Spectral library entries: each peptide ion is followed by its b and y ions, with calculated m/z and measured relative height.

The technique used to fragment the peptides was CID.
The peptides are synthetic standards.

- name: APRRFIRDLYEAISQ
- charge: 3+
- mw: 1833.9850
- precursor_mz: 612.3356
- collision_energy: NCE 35
mass=234.1084;height=17 "y2"
mass=241.1533;height=1 "b4^2+"
mass=325.1983;height=1 "b3"
mass=347.1925;height=2 "y3"
mass=371.2296;height=1 "b6^2+"
mass=418.2296;height=3 "y4"
mass=449.2801;height=19 "b7^2+"
mass=481.2994;height=2 "b4"
mass=506.7936;height=61 "b8^2+"
mass=547.2722;height=5 "y5"
mass=604.3195;height=1 "y10^2+"
mass=628.3678;height=1 "b5"
mass=644.8673;height=9 "b10^2+"
mass=709.3886;height=29 "b11^2+"
mass=710.3356;height=7 "y6"
mass=741.4518;height=2 "b6"
mass=744.9072;height=60 "b12^2+"
mass=755.9042;height=1 "y12^2+"
mass=801.4492;height=100 "b13^2+"
mass=823.4196;height=12 "y7"
mass=844.9652;height=22 "b14^2+"
mass=882.4812;height=1 "y14^2+"
mass=897.5530;height=1 "b7"
mass=938.4465;height=1 "y8"
mass=1012.5799;height=1 "b8"
mass=1094.5476;height=1 "y9"
mass=1125.6639;height=1 "b9"
mass=1207.6317;height=1 "y10"
mass=1354.7002;height=1 "y11"

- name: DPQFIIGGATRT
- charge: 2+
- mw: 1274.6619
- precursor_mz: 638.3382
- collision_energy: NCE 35
mass=213.0870;height=1 "b2"
mass=276.1666;height=7 "y2"
mass=338.1928;height=1 "y7^2+"
mass=341.1456;height=7 "b3"
mass=377.2143;height=12 "y3"
mass=394.7349;height=1 "y8^2+"
mass=448.2514;height=8 "y4"
mass=468.2691;height=1 "y9^2+"
mass=488.2140;height=36 "b4"
mass=505.2729;height=33 "y5"
mass=532.2984;height=11 "y10^2+"
mass=562.2944;height=96 "y6"
mass=578.8091;height=100 "b11^2+"
mass=580.8248;height=17 "y11^2+"
mass=601.2980;height=66 "b5"
mass=675.3784;height=85 "y7"
mass=714.3821;height=61 "b6"
mass=771.4036;height=27 "b7"
mass=788.4625;height=58 "y8"
mass=828.4250;height=6 "b8"
mass=899.4622;height=12 "b9"
mass=935.5309;height=25 "y9"
mass=1000.5098;height=6 "b10"
mass=1063.5895;height=4 "y10"
mass=1156.6110;height=1 "b11"

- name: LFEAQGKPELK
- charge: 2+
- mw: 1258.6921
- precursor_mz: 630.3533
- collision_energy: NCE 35
mass=260.1969;height=49 "y2"
mass=261.1598;height=41 "b2"
mass=389.2395;height=3 "y3"
mass=390.2024;height=22 "b3"
mass=400.2372;height=1 "y7^2+"
mass=435.7558;height=15 "y8^2+"
mass=436.2372;height=15 "b8^2+"
mass=461.2395;height=16 "b4"
mass=486.2922;height=100 "y4"
mass=500.2771;height=43 "y9^2+"
mass=500.7585;height=16 "b9^2+"
mass=557.3006;height=4 "b10^2+"
mass=573.8113;height=47 "y10^2+"
mass=589.2980;height=23 "b5"
mass=614.3872;height=14 "y5"
mass=646.3195;height=7 "b6"
mass=671.4086;height=88 "y6"
mass=774.4145;height=24 "b7"
mass=799.4672;height=36 "y7"
mass=870.5043;height=70 "y8"
mass=871.4672;height=26 "b8"
mass=999.5469;height=54 "y9"
mass=1000.5098;height=98 "b9"
mass=1113.5939;height=25 "b10"
mass=1146.6154;height=2 "y10"

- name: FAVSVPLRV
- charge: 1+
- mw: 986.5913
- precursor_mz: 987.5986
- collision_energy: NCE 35
mass=274.1874;height=1 "y2"
mass=318.1812;height=3 "b3"
mass=387.2714;height=35 "y3"
mass=405.2133;height=8 "b4"
mass=484.3242;height=44 "y4"
mass=504.2816;height=2 "b5"
mass=583.3926;height=19 "y5"
mass=601.3344;height=16 "b6"
mass=670.4246;height=10 "y6"
mass=714.4185;height=2 "b7"
mass=769.4930;height=7 "y7"
mass=840.5302;height=4 "y8"
mass=870.5196;height=100 "b8"

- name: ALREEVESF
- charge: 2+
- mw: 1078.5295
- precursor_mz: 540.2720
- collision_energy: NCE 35
mass=166.0863;height=20 "y1"
mass=185.1284;height=1 "b2"
mass=253.1183;height=58 "y2"
mass=300.1610;height=1 "b5^2+"
mass=341.2296;height=5 "b3"
mass=349.6952;height=1 "b6^2+"
mass=382.1609;height=14 "y3"
mass=414.2165;height=4 "b7^2+"
mass=457.7325;height=56 "b8^2+"
mass=470.2722;height=2 "b4"
mass=481.2293;height=6 "y4"
mass=504.7535;height=2 "y8^2+"
mass=599.3148;height=10 "b5"
mass=610.2719;height=1 "y5"
mass=698.3832;height=44 "b6"
mass=739.3145;height=3 "y6"
mass=827.4258;height=100 "b7"
mass=895.4156;height=4 "y7"
mass=914.4578;height=45 "b8"

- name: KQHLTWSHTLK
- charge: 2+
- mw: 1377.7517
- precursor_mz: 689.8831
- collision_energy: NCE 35
mass=257.1608;height=5 "b2"
mass=260.1969;height=3 "y2"
mass=293.1714;height=1 "y5^2+"
mass=361.2445;height=5 "y3"
mass=386.2110;height=1 "y6^2+"
mass=394.2197;height=4 "b3"
mass=397.7190;height=1 "b6^2+"
mass=436.7349;height=1 "y7^2+"
mass=441.2350;height=1 "b7^2+"
mass=493.2769;height=1 "y8^2+"
mass=498.3035;height=5 "y4"
mass=507.3038;height=10 "b4"
mass=509.7645;height=3 "b8^2+"
mass=560.2883;height=9 "b9^2+"
mass=561.8063;height=26 "y9^2+"
mass=585.3355;height=16 "y5"
mass=608.3515;height=45 "b5"
mass=616.8304;height=100 "b10^2+"
mass=625.8356;height=44 "y10^2+"
mass=771.4148;height=16 "y6"
mass=794.4308;height=6 "b6"
mass=872.4625;height=35 "y7"
mass=881.4628;height=4 "b7"
mass=985.5466;height=21 "y8"
mass=1018.5217;height=7 "b8"
mass=1119.5695;height=6 "b9"
mass=1122.6055;height=50 "y9"
mass=1232.6534;height=4 "b10"
mass=1250.6641;height=4 "y10"

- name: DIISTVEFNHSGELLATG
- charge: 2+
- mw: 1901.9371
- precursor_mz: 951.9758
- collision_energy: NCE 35
mass=342.2024;height=1 "b3"
mass=361.2082;height=2 "y4"
mass=429.2344;height=1 "b4"
mass=474.2922;height=2 "y5"
mass=499.7487;height=1 "y10^2+"
mass=530.2820;height=1 "b5"
mass=573.2829;height=1 "y11^2+"
mass=603.3348;height=1 "y6"
mass=622.3013;height=1 "b11^2+"
mass=629.3505;height=2 "b6"
mass=660.3563;height=1 "y7"
mass=687.3384;height=1 "y13^2+"
mass=715.3333;height=12 "b13^2+"
mass=747.3883;height=2 "y8"
mass=758.3931;height=4 "b7"
mass=771.8754;height=48 "b14^2+"
mass=781.3783;height=2 "y15^2+"
mass=828.4174;height=60 "b15^2+"
mass=837.9203;height=3 "y16^2+"
mass=863.9360;height=78 "b16^2+"
mass=884.4472;height=3 "y9"
mass=894.4623;height=4 "y17^2+"
mass=905.4615;height=37 "b8"
mass=914.4598;height=100 "b17^2+"
mass=998.4902;height=2 "y10"
mass=1019.5044;height=1 "b9"
mass=1145.5586;height=2 "y11"
mass=1156.5634;height=3 "b10"
mass=1243.5953;height=1 "b11"
mass=1274.6012;height=2 "y12"
mass=1300.6168;height=1 "b12"
mass=1373.6696;height=1 "y13"
mass=1429.6594;height=8 "b13"
mass=1474.7173;height=1 "y14"
mass=1542.7434;height=12 "b14"
mass=1561.7493;height=1 "y15"
mass=1655.8275;height=10 "b15"
mass=1726.8646;height=1 "b16"